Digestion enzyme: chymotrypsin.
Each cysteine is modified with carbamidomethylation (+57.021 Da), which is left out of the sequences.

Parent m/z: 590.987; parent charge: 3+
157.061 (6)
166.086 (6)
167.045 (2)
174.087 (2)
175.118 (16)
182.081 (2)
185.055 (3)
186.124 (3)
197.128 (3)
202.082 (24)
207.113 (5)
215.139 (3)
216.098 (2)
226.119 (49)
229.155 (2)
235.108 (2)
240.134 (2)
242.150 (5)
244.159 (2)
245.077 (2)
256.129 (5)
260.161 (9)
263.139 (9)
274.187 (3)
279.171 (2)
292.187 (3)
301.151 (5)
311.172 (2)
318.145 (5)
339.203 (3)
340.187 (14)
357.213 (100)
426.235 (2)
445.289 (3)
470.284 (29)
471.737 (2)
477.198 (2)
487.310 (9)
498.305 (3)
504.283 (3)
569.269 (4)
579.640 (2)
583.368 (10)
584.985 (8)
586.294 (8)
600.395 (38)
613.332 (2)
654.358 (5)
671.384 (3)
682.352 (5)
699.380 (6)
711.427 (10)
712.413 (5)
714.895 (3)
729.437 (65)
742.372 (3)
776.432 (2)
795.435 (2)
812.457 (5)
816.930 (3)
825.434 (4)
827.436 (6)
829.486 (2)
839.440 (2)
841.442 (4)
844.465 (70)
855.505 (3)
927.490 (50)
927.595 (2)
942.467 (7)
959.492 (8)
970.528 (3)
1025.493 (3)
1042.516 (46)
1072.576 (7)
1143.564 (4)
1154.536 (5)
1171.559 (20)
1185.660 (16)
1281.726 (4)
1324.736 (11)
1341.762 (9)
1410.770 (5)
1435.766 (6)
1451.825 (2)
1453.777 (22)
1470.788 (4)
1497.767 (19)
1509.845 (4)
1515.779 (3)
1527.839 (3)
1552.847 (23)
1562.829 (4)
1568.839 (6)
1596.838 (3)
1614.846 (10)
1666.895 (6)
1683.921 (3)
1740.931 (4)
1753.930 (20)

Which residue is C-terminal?
Arginine, i.e. R.

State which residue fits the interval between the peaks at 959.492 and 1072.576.
Gap: 113.084 | Match: leucine or isoleucine (L/I) | Residue mass: 113.084

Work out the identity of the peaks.
- y1 +R, 175.118
- y2 +V, 274.187
- y4 +GR, 487.310
- y4^2, 244.159
- y5 +I, 600.395
- y6 +E, 729.437
- y7 +D, 844.465
- y8 +D, 959.492
- y9 +L, 1072.576
- y10 +L, 1185.660
- y11 +R, 1341.762
- y11^2, 671.384
- y14 +NVE, 1683.921
- b2 +SN, 202.082
- b3 +V, 301.151
- b5 +ER, 586.294
- b6 +L, 699.380
- b7 +L, 812.457
- b8 +D, 927.490
- b9 +D, 1042.516
- b10 +E, 1171.559
- b13 +IGR, 1497.767
- b14 +V, 1596.838
- y4-NH3, 470.284
- y5-NH3, 583.368
- y5-NH3^2, 292.187
- y6-H2O, 711.427
- y6-NH3, 712.413
- y7-NH3, 827.436
- y8-NH3, 942.467
- y8-NH3^2, 471.737
- y11-NH3, 1324.736
- y12-NH3, 1453.777
- y13-NH3, 1552.847
- y13-H2O^2, 776.432
- y14-NH3, 1666.895
- b2-NH3, 185.055
- b5-NH3, 569.269
- b6-NH3, 682.352
- b7-NH3, 795.435
- b9-NH3, 1025.493
- b10-NH3, 1154.536
- a2, 174.087
- a10, 1143.564
- a14, 1568.839
- precursor-H2O^3, 584.985
- int. DE, 245.077
- int. VERL, 498.305

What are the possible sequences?
SNVERLLDDEIGRVR, 99%

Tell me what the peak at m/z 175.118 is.
m/z 175.118 is due to y1, that is, the last residue (R), charge 1+.

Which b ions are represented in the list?
b2, b3, b5, b6, b7, b8, b9, b10, b13 and b14.